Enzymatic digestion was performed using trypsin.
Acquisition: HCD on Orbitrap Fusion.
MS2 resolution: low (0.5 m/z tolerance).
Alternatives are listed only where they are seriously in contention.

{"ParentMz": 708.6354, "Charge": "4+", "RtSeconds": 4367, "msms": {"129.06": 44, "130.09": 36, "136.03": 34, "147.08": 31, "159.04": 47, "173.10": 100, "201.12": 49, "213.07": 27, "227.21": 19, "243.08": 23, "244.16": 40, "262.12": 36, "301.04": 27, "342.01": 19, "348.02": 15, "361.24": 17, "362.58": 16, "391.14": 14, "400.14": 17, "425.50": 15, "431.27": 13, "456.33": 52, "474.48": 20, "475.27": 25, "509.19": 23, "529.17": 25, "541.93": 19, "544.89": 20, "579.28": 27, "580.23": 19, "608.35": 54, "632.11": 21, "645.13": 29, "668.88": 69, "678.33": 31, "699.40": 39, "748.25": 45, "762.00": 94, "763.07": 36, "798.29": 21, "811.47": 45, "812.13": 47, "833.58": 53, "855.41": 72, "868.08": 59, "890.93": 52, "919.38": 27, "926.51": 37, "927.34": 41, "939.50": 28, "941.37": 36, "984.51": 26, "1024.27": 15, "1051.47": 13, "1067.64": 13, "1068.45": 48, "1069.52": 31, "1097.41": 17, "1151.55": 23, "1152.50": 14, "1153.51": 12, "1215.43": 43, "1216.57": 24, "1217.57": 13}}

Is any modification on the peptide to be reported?
Nope.

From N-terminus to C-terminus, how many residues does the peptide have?
The peptide has 25 residues.

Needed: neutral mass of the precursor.
2830.512 Da, i.e. (m/z − 1.00728) × 4.

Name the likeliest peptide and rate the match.
YHVEVNRVPAGNWVLIEGVDQPIVK [0.99]

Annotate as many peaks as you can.
* 762.00 = b13(2+)
* 855.41 = y8
* 668.88 = b12(2+)
* 868.08 = b15(2+)
* 456.33 = y4
* 159.04 = imm(W)
* 811.47 = b14(2+)
* 748.25 = y13(2+)
* 129.06 = y1-H2O
* 699.40 = y6
* 136.03 = imm(Y)
* 147.08 = y1
* 579.28 = b15(3+)
* 301.04 = b2
* 984.51 = y9
* 529.17 = b4
* 798.29 = y7
* 1097.41 = y10
* 400.14 = b3

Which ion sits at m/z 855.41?
m/z 855.41 represents y8, namely the last 8 residues (GVDQPIVK), charge 1+.